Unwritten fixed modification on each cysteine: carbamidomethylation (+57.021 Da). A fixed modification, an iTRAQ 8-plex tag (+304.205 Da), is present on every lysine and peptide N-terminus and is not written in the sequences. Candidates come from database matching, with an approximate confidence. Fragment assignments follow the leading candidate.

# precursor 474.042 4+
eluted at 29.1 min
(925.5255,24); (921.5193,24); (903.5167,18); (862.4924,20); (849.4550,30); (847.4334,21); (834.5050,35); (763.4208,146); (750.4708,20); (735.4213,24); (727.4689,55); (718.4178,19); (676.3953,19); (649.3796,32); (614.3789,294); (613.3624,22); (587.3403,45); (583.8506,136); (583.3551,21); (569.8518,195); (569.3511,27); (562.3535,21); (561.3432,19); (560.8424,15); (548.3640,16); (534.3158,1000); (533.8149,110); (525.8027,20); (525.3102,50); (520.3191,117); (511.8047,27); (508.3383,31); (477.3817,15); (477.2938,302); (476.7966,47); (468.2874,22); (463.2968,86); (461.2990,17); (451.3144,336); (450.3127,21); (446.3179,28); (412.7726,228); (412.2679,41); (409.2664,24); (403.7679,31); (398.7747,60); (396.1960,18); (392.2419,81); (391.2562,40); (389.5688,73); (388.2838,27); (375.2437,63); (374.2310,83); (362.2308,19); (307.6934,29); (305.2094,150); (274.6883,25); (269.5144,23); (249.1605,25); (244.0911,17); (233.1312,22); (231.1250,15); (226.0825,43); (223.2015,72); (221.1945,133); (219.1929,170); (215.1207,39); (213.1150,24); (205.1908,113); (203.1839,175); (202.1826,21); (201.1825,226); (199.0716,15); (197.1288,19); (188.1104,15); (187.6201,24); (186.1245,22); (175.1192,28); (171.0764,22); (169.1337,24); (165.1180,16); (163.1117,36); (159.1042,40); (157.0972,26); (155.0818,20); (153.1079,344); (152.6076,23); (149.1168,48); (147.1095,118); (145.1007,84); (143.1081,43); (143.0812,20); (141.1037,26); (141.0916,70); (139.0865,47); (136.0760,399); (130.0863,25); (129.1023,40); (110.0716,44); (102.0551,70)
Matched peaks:
y1	451.3144
y2	614.3789
y2++	307.6934
y3	727.4689
b1	392.2419
b2++	412.7726
b3++	477.2938
b4++	534.3158
b5++	583.8506
b2-H2O++	403.7679
b3-H2O++	468.2874
b4-H2O++	525.3102
b4-NH3++	525.8027
int(EN-H2O)	226.0825
int(EN)	244.0911
imm E	102.0551
imm Y	136.0760
whole tag	305.2094
Proposed peptide: SKENVLYK - 99%
Mods: only the fixed ones
Formula: C65[13C]21H145N20[15N]3O23
Calculated mass: 1892.1499 Da
Backbone bonds with an ion: 7 of 7
From protein: 26S proteasome regulatory subunit 4 (PSMC1, A0A452EY56)
Position in protein: 422-429
Precursor neutral mass: 1892.139 Da
Order taken from the database: none

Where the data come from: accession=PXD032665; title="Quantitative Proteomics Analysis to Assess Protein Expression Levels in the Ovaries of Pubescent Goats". The sample was obtained from Capra hircus. Proteins were proteolysed with trypsin. Instrument: Q Exactive HF.